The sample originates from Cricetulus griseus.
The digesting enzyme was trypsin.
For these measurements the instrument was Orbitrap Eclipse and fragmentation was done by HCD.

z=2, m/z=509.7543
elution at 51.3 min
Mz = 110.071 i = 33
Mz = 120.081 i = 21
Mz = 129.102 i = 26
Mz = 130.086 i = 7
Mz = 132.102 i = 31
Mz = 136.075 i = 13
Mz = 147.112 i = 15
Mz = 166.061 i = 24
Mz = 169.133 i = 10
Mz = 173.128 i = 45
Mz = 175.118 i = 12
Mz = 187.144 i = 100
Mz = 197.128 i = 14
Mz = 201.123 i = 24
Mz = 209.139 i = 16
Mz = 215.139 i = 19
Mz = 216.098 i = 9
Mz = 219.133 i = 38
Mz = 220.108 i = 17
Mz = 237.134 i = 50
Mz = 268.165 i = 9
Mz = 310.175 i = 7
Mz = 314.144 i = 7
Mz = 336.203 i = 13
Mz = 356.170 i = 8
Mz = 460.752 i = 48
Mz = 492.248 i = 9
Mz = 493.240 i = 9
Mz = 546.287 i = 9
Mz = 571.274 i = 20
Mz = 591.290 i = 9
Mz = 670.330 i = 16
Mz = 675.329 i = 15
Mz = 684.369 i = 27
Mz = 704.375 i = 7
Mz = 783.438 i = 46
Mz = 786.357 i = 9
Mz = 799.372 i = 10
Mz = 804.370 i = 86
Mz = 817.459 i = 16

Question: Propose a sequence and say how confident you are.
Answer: TIEEELER (99%)

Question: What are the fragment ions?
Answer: 175.118 -> y1+; 546.287 -> y4+; 675.329 -> y5+; 804.370 -> y6+; 215.139 -> b2+; 786.357 -> y6-H2O+; 197.128 -> b2-H2O+; 187.144 -> a2+